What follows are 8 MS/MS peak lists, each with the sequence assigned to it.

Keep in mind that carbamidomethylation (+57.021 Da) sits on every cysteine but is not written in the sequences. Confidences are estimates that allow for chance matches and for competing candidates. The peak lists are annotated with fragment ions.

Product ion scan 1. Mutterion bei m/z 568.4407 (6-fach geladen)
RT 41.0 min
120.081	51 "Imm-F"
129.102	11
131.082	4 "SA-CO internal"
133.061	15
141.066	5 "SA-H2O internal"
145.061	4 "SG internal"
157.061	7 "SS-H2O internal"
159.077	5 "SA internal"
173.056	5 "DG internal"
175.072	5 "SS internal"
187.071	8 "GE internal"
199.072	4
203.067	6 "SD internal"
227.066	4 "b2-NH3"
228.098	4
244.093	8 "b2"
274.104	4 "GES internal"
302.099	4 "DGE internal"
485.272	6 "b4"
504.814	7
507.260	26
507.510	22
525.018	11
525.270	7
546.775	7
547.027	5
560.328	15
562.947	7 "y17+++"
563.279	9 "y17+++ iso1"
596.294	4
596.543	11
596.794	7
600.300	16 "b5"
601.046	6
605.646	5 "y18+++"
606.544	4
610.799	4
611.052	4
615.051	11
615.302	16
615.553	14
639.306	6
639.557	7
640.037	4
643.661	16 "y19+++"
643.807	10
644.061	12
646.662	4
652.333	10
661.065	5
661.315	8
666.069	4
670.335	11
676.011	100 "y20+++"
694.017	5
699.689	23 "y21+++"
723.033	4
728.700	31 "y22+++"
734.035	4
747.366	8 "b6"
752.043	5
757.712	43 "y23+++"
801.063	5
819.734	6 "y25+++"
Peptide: DQKLDFSDGESSAPNKGGPRSGGNRASVESERA [90%]
Mods: none
Chemical formula: C137H221N47O55
Share of listed intensity explained: 55%
Order not fixed by the main ion series: D1-Q2, K3-L4, S7-D8, G9-E10, G17-A33

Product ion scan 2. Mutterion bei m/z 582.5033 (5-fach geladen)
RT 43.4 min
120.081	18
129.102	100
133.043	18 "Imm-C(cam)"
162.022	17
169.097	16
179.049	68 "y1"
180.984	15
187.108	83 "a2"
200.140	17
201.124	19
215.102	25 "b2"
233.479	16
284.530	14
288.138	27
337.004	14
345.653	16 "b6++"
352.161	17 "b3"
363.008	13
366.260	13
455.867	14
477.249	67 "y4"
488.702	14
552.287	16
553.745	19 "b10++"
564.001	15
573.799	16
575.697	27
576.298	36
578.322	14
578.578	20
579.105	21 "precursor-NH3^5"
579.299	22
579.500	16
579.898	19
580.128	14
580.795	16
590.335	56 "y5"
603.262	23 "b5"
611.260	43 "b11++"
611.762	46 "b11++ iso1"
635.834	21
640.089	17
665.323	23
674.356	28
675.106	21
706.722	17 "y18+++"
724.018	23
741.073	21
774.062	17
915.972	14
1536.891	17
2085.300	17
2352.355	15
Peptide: DVHNHSTDSIDVEKKKKEDIIAKVC [90%]
Mods: only the fixed ones
Chemical formula: C123H206N36O43S
Share of listed intensity explained: 40%
Order not fixed by the main ion series: D1-V2, N4-H5, D8-I10, V12-I20, A22-V24

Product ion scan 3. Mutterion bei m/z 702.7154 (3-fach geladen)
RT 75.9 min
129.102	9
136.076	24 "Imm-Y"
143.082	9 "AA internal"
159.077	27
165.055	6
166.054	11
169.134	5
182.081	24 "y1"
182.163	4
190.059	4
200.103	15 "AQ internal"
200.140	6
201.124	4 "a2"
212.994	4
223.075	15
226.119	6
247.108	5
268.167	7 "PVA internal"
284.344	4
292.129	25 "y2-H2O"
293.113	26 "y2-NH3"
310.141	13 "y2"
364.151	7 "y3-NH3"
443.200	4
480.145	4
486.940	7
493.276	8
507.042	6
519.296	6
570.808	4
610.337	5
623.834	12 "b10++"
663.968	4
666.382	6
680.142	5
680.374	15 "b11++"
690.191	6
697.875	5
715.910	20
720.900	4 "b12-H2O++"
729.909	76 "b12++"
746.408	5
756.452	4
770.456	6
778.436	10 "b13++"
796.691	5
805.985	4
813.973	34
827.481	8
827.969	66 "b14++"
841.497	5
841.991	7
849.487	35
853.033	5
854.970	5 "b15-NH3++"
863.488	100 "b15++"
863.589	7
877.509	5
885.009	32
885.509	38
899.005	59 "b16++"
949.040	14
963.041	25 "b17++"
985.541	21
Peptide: DLARKFTREEIVPVAAQY [90%]
Mods: none
Chemical formula: C95H152N26O28
Share of listed intensity explained: 55%
Order not fixed by the main ion series: D1-E10

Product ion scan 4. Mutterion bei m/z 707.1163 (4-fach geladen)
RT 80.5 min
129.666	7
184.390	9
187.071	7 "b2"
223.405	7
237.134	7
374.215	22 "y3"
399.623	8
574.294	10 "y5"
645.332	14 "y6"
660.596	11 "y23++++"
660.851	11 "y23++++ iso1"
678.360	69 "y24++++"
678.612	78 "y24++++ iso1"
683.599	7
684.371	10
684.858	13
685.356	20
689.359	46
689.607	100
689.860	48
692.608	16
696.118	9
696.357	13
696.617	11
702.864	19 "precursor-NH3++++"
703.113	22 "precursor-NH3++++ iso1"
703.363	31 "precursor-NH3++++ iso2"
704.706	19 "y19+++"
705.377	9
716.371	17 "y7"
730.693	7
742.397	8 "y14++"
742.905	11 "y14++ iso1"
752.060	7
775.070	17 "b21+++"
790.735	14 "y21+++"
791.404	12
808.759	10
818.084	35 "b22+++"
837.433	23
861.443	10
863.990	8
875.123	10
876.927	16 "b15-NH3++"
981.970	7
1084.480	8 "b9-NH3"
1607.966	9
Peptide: DALREECARLQAAERVQLAAAEQRA [90%]
Mods: only the fixed ones
Chemical formula: C115H197N41O40S
Share of listed intensity explained: 50%
Order not fixed by the main ion series: L3-R4, C7-Q11, A12-L18, Q23-A25

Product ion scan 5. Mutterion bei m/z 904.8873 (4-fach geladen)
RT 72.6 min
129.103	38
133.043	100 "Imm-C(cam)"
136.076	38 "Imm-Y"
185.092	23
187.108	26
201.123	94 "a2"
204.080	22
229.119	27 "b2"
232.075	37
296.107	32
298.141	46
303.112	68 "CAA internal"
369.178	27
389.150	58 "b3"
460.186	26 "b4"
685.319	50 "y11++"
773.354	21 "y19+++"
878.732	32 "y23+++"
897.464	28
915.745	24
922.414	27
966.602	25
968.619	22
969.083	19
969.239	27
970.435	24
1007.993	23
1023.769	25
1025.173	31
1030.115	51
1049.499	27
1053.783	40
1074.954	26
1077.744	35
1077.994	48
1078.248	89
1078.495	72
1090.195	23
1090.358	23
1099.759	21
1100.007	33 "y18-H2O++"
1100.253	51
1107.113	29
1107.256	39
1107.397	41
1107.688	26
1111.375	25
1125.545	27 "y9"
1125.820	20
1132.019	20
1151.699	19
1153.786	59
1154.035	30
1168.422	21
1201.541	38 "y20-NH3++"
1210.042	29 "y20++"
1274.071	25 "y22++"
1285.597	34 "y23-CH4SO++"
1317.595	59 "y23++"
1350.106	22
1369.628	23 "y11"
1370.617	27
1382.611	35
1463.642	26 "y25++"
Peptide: DLCAACYESGATTNQHTTEHPM[+15.9949]QCILSRSDF [90%]
Mods: oxidation on M22
Chemical formula: C147H226N44O55S4
Share of listed intensity explained: 36%
Order not fixed by the main ion series: D1-L2, A5-C6, Y7-E8, G10-A11, T13-H20, P21-M22, Q23-F31

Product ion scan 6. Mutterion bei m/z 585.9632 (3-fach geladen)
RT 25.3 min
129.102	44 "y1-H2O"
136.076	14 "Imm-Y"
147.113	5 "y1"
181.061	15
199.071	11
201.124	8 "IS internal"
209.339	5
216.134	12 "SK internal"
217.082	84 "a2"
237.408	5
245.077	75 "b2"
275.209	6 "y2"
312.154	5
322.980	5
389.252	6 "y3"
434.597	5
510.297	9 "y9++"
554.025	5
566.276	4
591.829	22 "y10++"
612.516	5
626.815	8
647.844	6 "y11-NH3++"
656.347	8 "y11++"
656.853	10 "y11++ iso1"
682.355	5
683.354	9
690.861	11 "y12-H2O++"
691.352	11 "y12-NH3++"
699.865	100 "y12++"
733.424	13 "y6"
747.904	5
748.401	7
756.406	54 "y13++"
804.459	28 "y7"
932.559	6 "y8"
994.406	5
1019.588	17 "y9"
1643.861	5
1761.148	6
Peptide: DEISEYSKASEKNKK [99%]
Mods: none
Chemical formula: C74H122N20O29
Share of listed intensity explained: 83%
Order not fixed by the main ion series: D1-E2, S10-K12

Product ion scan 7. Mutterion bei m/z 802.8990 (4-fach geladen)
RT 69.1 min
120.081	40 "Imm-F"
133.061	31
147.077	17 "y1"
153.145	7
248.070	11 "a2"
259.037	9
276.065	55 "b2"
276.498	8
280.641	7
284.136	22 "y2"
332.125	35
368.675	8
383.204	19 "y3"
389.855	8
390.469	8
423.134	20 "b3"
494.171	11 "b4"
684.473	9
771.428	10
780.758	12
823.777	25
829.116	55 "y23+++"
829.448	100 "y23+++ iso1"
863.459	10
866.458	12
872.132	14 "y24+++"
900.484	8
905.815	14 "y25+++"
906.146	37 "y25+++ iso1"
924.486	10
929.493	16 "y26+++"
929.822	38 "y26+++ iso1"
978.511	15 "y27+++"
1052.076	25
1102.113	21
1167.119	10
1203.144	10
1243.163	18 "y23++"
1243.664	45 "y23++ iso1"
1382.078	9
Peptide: DCFATEPAAVLKRHGVTTPSDRISTDVHQ [90%]
Mods: only the fixed ones
Chemical formula: C136H218N42O46S
Share of listed intensity explained: 65%
Order not fixed by the main ion series: D1-C2, P7-D26

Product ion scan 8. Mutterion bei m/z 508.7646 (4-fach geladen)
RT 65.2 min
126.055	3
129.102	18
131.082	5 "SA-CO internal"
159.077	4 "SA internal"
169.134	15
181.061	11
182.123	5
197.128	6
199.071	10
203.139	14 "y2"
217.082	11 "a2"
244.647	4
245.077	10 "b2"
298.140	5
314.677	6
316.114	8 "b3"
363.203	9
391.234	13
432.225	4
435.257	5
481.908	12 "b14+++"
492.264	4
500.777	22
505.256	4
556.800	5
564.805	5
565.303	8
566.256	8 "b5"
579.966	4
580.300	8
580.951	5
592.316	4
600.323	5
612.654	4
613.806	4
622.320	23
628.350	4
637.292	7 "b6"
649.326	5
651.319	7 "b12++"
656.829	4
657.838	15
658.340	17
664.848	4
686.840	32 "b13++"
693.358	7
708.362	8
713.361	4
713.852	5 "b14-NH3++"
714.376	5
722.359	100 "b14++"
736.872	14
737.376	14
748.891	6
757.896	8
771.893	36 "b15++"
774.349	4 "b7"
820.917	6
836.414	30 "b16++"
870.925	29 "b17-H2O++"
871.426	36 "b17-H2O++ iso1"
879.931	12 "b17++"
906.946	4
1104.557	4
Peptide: DEALHAHAQRTAAAVESALA [90%]
Mods: none
Chemical formula: C85H138N28O30
Share of listed intensity explained: 52%
Order not fixed by the main ion series: D1-E2, L4-H5, A8-A12, L19-A20

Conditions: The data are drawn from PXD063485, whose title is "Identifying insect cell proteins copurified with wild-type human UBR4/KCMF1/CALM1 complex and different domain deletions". The specimen is from Trichoplusia ni. Complexes overexpressed in High Five cells, purified by HisTrap and size-exclusion chromatography; in-solution urea denaturation, DTT/IAA, digestion with trypsin, LysC or AspN (semi-specific N-terminal search); Orbitrap Exploris 480. Enzyme used for proteolysis: Asp-N. Mass spectrometer: Orbitrap Exploris 480. Fragmentation method: HCD.